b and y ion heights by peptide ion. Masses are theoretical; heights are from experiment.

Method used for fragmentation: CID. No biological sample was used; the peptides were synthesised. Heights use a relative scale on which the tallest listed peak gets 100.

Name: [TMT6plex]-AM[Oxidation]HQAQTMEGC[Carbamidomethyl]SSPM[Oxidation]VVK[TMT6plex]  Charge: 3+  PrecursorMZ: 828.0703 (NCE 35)
1664.703 ... 11 <b(13)>
1577.671 ... 2 <b(12)>
1490.639 ... 2 <b(11)>
1469.700 ... 3 <y(11)>
1338.660 ... 7 <y(10)>
1330.608 ... 4 <b(10)>
1273.587 ... 7 <b(9)>
1209.617 ... 16 <y(9)>
1152.595 ... 8 <y(8)>
1144.544 ... 6 <b(8)>
1053.968 ... 51 <b(17)(2+)>
1017.984 ... 3 <y(16)(2+)>
1013.504 ... 6 <b(7)>
1004.433 ... 29 <b(16)(2+)>
992.565 ... 25 <y(7)>
954.899 ... 6 <b(15)(2+)>
949.455 ... 3 <y(15)(2+)>
912.456 ... 11 <b(6)>
905.533 ... 22 <y(6)>
885.425 ... 2 <y(14)(2+)>
881.381 ... 3 <b(14)(2+)>
849.907 ... 3 <y(13)(2+)>
832.855 ... 3 <b(13)(2+)>
818.501 ... 100 <y(5)>
789.339 ... 18 <b(12)(2+)>
785.877 ... 22 <y(12)(2+)>
784.397 ... 29 <b(5)>
745.823 ... 62 <b(11)(2+)>
735.354 ... 15 <y(11)(2+)>
721.448 ... 8 <y(4)>
713.360 ... 13 <b(4)>
669.833 ... 3 <y(10)(2+)>
665.808 ... 16 <b(10)(2+)>
637.297 ... 47 <b(9)(2+)>
605.312 ... 10 <y(9)(2+)>
585.302 ... 12 <b(3)>
576.801 ... 3 <y(8)(2+)>
574.413 ... 17 <y(3)>
572.776 ... 5 <b(8)(2+)>
507.255 ... 11 <b(7)(2+)>
496.786 ... 2 <y(7)(2+)>
475.344 ... 32 <y(2)>
456.732 ... 9 <b(6)(2+)>
453.270 ... 7 <y(6)(2+)>
448.243 ... 3 <b(2)>
409.754 ... 48 <y(5)(2+)>
392.702 ... 3 <b(5)(2+)>
376.276 ... 32 <y(1)>
361.228 ... 2 <y(4)(2+)>
357.184 ... 3 <b(4)(2+)>
301.207 ... 4 <b(1)>

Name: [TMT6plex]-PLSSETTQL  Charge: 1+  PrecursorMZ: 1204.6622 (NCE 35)
1073.568 ... 100 <b(8)>
945.509 ... 46 <b(7)>
844.461 ... 48 <b(6)>
743.414 ... 53 <b(5)>
614.371 ... 13 <b(4)>
527.339 ... 16 <b(3)>
440.307 ... 13 <b(2)>

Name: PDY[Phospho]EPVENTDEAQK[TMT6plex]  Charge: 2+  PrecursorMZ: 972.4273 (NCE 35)
1568.579 ... 7 <b(13)>
1488.738 ... 8 <y(11)>
1440.520 ... 4 <b(12)>
1369.483 ... 5 <b(11)>
1359.695 ... 100 <y(10)>
1262.643 ... 5 <y(9)>
1240.441 ... 18 <b(10)>
1163.574 ... 55 <y(8)>
1125.414 ... 4 <b(9)>
1034.532 ... 45 <y(7)>
1024.366 ... 12 <b(8)>
923.901 ... 67 <y(13)(2+)>
920.489 ... 30 <y(6)>
910.323 ... 28 <b(7)>
866.387 ... 5 <y(12)(2+)>
819.441 ... 16 <y(5)>
781.280 ... 30 <b(6)>
744.873 ... 1 <y(11)(2+)>
704.414 ... 30 <y(4)>
682.212 ... 6 <b(5)>
680.351 ... 11 <y(10)(2+)>
585.159 ... 68 <b(4)>
575.371 ... 19 <y(3)>
504.334 ... 10 <y(2)>
456.117 ... 19 <b(3)>
376.276 ... 13 <y(1)>

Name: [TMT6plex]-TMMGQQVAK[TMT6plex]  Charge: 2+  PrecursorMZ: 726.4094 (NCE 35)
1121.601 ... 20 <y(8)>
1076.543 ... 36 <b(8)>
1005.506 ... 26 <b(7)>
990.560 ... 22 <y(7)>
906.438 ... 29 <b(6)>
859.520 ... 33 <y(6)>
802.498 ... 7 <y(5)>
778.379 ... 15 <b(5)>
674.440 ... 22 <y(4)>
650.320 ... 16 <b(4)>
593.299 ... 100 <b(3)>
561.304 ... 4 <y(8)(2+)>
546.381 ... 23 <y(3)>
495.784 ... 3 <y(7)(2+)>
462.258 ... 18 <b(2)>
447.313 ... 33 <y(2)>
430.264 ... 45 <y(6)(2+)>
401.753 ... 14 <y(5)(2+)>
376.276 ... 62 <y(1)>
331.218 ... 16 <b(1)>

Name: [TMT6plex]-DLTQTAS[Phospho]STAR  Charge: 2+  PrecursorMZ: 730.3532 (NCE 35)
1285.587 ... 2 <b(10)>
1115.509 ... 4 <y(10)>
1026.471 ... 1 <b(7)>
1002.425 ... 2 <y(9)>
859.472 ... 4 <b(6)>
788.435 ... 3 <b(5)>
773.319 ... 3 <y(7)>
687.387 ... 10 <b(4)>
672.271 ... 100 <y(6)>
601.234 ... 4 <y(5)>
559.329 ... 3 <b(3)>
558.258 ... 3 <y(10)(2+)>
501.716 ... 2 <y(9)(2+)>
458.281 ... 4 <b(2)>
434.236 ... 17 <y(4)>
347.204 ... 1 <y(3)>
345.197 ... 7 <b(1)>

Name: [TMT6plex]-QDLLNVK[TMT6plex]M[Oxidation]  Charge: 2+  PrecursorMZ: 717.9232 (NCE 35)
1077.618 ... 7 <y(7)>
962.591 ... 25 <y(6)>
912.535 ... 14 <b(6)>
849.507 ... 7 <y(5)>
813.467 ... 11 <b(5)>
736.422 ... 7 <y(4)>
699.424 ... 29 <b(4)>
635.400 ... 100 <b(7)(2+)>
622.380 ... 7 <y(3)>
586.340 ... 25 <b(3)>
523.311 ... 7 <y(2)>
473.256 ... 46 <b(2)>
358.229 ... 21 <b(1)>

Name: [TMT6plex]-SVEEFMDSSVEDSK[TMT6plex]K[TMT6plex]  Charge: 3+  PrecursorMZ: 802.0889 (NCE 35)
1584.694 ... 35 <b(12)>
1583.835 ... 4 <y(10)>
1469.667 ... 6 <b(11)>
1452.795 ... 3 <y(9)>
1340.624 ... 3 <b(10)>
1337.768 ... 4 <y(8)>
1250.736 ... 3 <y(7)>
1241.556 ... 4 <b(9)>
1163.704 ... 4 <y(6)>
1154.524 ... 6 <b(8)>
1067.492 ... 65 <b(7)>
1064.635 ... 15 <y(5)>
1044.532 ... 19 <y(14)(2+)>
1014.995 ... 9 <b(14)(2+)>
994.998 ... 11 <y(13)(2+)>
952.465 ... 11 <b(6)>
935.593 ... 14 <y(4)>
930.477 ... 24 <y(12)(2+)>
865.955 ... 26 <y(11)(2+)>
821.424 ... 23 <b(5)>
820.566 ... 16 <y(3)>
792.421 ... 15 <y(10)(2+)>
733.534 ... 6 <y(2)>
726.901 ... 14 <y(9)(2+)>
674.356 ... 31 <b(4)>
669.387 ... 100 <y(8)(2+)>
625.871 ... 6 <y(7)(2+)>
582.355 ... 9 <y(6)(2+)>
545.313 ... 19 <b(3)>
532.821 ... 11 <y(5)(2+)>
468.300 ... 25 <y(4)(2+)>
416.271 ... 9 <b(2)>
376.276 ... 25 <y(1)>
367.270 ... 3 <y(2)(2+)>
317.202 ... 9 <b(1)>